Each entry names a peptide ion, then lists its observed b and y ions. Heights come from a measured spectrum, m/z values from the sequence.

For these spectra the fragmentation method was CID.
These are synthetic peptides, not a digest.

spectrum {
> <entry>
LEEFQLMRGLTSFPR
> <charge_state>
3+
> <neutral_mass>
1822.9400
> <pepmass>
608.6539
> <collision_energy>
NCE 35
Mass, rel_int, annotation
243.134, 11, b_2
272.172, 2, y_2
372.177, 3, b_3
419.240, 4, y_3
467.267, 6, y_8++
506.272, 8, y_4
519.245, 2, b_4
524.268, 10, b_8++
532.787, 8, y_9++
552.779, 4, b_9++
589.329, 8, y_10++
647.304, 1, b_5
653.358, 8, y_11++
659.845, 5, b_11++
703.361, 2, b_12++
720.404, 1, y_6
726.893, 9, y_12++
760.388, 3, b_6
777.425, 5, y_7
791.414, 100, y_13++
855.935, 9, y_14++
891.428, 1, b_7
1047.529, 1, b_8
1104.551, 2, b_9
}

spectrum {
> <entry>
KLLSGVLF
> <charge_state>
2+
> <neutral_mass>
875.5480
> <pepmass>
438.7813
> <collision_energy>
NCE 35
Mass, rel_int, annotation
166.086, 45, y_1
242.186, 2, b_2
279.170, 28, y_2
355.270, 12, b_3
356.242, 10, b_7++
378.239, 2, y_3
499.324, 2, b_5
522.292, 10, y_5
598.392, 36, b_6
635.376, 5, y_6
711.476, 100, b_7
}

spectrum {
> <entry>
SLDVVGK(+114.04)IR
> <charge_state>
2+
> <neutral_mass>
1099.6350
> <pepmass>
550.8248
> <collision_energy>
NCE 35
Mass, rel_int, annotation
175.119, 5, y_1
201.123, 8, b_2
288.203, 15, y_2
294.185, 2, y_4++
316.150, 32, b_3
343.719, 5, y_5++
393.253, 2, y_6++
407.227, 1, b_7++
415.219, 29, b_4
450.767, 21, y_7++
507.309, 6, y_8++
514.287, 30, b_5
530.341, 16, y_3
571.309, 3, b_6
587.362, 100, y_4
686.431, 70, y_5
785.499, 13, y_6
813.446, 9, b_7
900.526, 19, y_7
926.531, 9, b_8
}

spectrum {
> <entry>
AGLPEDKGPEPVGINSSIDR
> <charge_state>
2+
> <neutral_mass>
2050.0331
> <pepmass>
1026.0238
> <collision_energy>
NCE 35
Mass, rel_int, annotation
403.230, 2, y_3
468.245, 3, b_5
490.262, 2, y_4
497.746, 2, b_10++
529.285, 5, y_10++
577.294, 4, y_5
583.272, 6, b_6
593.807, 2, y_11++
595.806, 3, b_12++
624.317, 3, b_13++
642.333, 2, y_12++
670.844, 6, y_13++
691.337, 15, y_6
711.367, 11, b_7
734.891, 44, y_14++
737.880, 4, b_15++
768.389, 13, b_8
781.396, 4, b_16++
792.405, 15, y_15++
804.421, 9, y_7
824.912, 3, b_17++
856.926, 4, y_16++
861.442, 31, y_8
865.441, 3, b_9
881.455, 2, b_18++
905.453, 70, y_17++
960.511, 8, y_9
961.995, 63, y_18++
990.505, 10, y_19++
994.484, 53, b_10
1057.564, 59, y_10
1186.606, 4, y_11
1190.605, 17, b_12
1247.627, 3, b_13
1283.659, 50, y_12
1340.680, 100, y_13
1360.711, 10, b_14
1468.775, 12, y_14
1474.754, 4, b_15
1561.786, 2, b_16
1583.802, 5, y_15
1761.902, 1, b_18
1809.898, 2, y_17
1876.929, 17, b_19
}

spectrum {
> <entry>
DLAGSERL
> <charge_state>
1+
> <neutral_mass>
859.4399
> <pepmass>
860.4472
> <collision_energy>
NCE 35
Mass, rel_int, annotation
288.203, 3, y_2
561.299, 1, y_5
632.336, 15, y_6
729.353, 9, b_7
745.420, 100, y_7
}

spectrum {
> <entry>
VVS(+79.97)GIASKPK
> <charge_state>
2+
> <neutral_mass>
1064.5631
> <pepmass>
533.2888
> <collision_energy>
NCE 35
Mass, rel_int, annotation
199.144, 20, b_2
244.166, 52, y_2
322.211, 3, y_6++
350.721, 4, y_7++
366.142, 23, b_3
372.261, 53, y_3
411.710, 49, b_8++
423.164, 15, b_4
434.220, 92, y_8++
459.293, 30, y_4
460.236, 37, b_9++
607.285, 9, b_6
643.414, 9, y_6
694.317, 10, b_7
700.435, 29, y_7
822.412, 100, b_8
867.434, 39, y_8
919.465, 35, b_9
966.502, 1, y_9
}